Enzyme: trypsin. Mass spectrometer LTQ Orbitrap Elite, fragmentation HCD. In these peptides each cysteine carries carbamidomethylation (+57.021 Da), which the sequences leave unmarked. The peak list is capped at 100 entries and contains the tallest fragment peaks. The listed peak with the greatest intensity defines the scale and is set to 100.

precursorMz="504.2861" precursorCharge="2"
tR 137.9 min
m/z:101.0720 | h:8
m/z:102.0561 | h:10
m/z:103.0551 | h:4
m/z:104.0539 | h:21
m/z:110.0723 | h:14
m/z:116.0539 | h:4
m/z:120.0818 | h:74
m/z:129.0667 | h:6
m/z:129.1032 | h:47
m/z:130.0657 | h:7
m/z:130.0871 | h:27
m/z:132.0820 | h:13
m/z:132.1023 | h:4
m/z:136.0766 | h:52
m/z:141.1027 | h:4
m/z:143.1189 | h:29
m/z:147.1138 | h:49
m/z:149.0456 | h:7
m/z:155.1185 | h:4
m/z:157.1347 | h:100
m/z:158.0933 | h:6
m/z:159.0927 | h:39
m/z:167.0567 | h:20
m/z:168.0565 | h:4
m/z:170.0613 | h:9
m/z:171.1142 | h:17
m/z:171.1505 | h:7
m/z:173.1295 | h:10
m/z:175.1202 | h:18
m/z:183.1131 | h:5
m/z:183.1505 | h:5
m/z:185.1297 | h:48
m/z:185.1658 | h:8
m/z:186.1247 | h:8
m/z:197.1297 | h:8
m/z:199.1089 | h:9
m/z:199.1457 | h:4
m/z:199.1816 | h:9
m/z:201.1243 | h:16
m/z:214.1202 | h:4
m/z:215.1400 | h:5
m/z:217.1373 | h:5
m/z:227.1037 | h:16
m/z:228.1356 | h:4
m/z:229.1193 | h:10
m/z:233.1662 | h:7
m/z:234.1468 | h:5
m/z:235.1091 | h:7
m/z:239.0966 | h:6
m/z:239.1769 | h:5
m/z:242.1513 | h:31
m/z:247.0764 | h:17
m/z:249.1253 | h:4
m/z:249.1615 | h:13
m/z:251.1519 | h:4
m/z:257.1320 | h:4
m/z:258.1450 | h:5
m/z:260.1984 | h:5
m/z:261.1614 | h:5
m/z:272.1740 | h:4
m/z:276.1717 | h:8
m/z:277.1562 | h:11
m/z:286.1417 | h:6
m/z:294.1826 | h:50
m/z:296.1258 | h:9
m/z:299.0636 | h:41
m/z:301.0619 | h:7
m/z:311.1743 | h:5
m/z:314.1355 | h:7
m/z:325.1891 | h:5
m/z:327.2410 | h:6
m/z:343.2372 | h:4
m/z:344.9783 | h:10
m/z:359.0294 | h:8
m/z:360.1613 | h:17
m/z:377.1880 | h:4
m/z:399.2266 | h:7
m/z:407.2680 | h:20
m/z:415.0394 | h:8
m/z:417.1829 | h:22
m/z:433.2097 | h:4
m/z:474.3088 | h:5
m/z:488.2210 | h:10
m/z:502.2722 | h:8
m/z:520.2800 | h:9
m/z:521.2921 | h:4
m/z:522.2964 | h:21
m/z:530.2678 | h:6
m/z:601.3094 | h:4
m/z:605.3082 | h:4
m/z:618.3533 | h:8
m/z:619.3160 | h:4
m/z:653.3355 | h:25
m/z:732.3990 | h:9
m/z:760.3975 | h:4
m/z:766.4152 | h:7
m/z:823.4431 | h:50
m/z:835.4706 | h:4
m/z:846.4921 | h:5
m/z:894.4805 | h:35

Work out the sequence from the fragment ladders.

The neutral mass is 1006.558 Da for the 2+ precursor at m/z 504.2861.

y ladder, read from the C-terminal end, beginning with water plus a proton (19.018):
y1 147.1138: +128.0960 = K
y2 294.1826: +147.0688 = F
y3 407.2680: +113.0854 = L/I
y4 522.2964: +115.0284 = D
y5 653.3355: +131.0391 = M
y6 766.4152: +113.0797 = L/I
y7 823.4431: +57.0279 = G
y8 894.4805: +71.0374 = A
Final y -> MH+: 113.08 = L/I

b ladder (N-terminus first), start = proton (1.007):
b2 185.1297: +184.1224 = a gap, perhaps A + L/I
b3 242.1513: +57.0216 = G
b ion 601.3094: +359.1581 = a stretch that the mass alone does not identify
End of the b ladder to MH+ - H2O: 388.24 = a stretch that the mass alone does not identify

Assigned peptide LAGLMDLFK, theoretical mass 1006.552 Da. The ladders do not distinguish L from I.

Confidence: 0.99
Fragment annotation:
- 101.07: int. AG-CO
- 104.05: Imm-M
- 120.08: Imm-F
- 129.07: int. AG
- 129.10: y1-H2O
- 130.09: y1-NH3
- 143.12: int. GL-CO
- 147.11: y1
- 157.13: a2
- 171.11: int. GL
- 185.13: b2
- 201.12: int. DL-CO
- 229.12: int. DL
- 233.17: int. LF-CO
- 242.15: b3
- 247.08: int. MD
- 261.16: int. LF
- 276.17: y2-H2O
- 277.16: y2-NH3
- 294.18: y2
- 360.16: int. LMD
- 407.27: y3
- 417.18: int. GLMD
- 522.30: y4
- 601.31: b6
- 653.34: y5
- 766.42: y6
- 823.44: y7
- 894.48: y8